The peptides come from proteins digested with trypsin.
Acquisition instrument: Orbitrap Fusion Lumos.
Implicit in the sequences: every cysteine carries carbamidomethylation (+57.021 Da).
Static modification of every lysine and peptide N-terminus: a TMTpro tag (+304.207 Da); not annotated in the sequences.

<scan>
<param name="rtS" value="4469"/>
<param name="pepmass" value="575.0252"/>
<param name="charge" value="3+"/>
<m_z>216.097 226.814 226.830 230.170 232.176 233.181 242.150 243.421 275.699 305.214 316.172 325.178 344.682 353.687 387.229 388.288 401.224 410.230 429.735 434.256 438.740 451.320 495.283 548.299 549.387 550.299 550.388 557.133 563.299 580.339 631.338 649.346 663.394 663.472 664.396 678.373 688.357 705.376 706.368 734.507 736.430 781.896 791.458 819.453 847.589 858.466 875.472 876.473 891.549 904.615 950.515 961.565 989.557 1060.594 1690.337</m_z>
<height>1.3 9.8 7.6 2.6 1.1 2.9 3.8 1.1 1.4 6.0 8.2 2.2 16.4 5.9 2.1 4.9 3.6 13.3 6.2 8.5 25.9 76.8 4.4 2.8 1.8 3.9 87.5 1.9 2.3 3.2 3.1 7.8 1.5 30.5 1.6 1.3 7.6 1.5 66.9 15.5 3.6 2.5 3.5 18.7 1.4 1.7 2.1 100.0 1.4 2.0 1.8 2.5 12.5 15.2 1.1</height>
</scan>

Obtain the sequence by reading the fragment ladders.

With a charge of 3+, the precursor at m/z 575.0252 amounts to 1722.054 Da as a neutral molecule.

y series (read from the C-terminus; start 19.018, water plus a proton):
y1 451.320: +432.302 = K(+304.21)
y2 550.388: +99.068 = V
y3 663.472: +113.084 = L/I
y4 734.507: +71.035 = A
y5 847.589: +113.082 = L/I
y6 904.615: +57.026 = G
From the end of the y ladder to the whole peptide (MH+): 818.45 = a stretch of undetermined residues

b fragments, read from the N-terminus, starting with one proton (1.007):
b1 434.256: +433.249 = E with the terminal +304.21
b(n) 548.299: +114.043 = perhaps N, or G + G
b(n) 649.346: +101.047 = T
b(n) 706.368: +57.022 = G
b(n) 819.453: +113.085 = L/I
b(n) 876.473: +57.020 = G
b(n) 989.557: +113.084 = L/I
b(n) 1060.594: +71.037 = A
From the final b ion to the full peptide (MH+, water subtracted): 644.46 = a stretch of undetermined residues

Partial sequence: E<gap 114.043>TGLGLALVK. Read L as L or I.

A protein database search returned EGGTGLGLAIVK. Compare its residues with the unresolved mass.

The gap of 114.043 is GG, calculated 114.043.
Its calculated mass is 1722.054 Da, and the precursor gives 1722.054.

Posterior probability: 99%
Matched peaks:
int. GGT 216.097
int. GLA 242.150
y2++ 275.699
cleaved tag 305.214
b1 434.256
y1 451.320
b3 548.299
y2 550.388
b4-H2O 631.338
b4 649.346
y3 663.472
a5 678.373
b5-H2O 688.357
b5 706.368
y4 734.507
a6 791.458
b6 819.453
y5 847.589
b7-H2O 858.466
b7 876.473
y6 904.615
a8 961.565
b8 989.557
b9 1060.594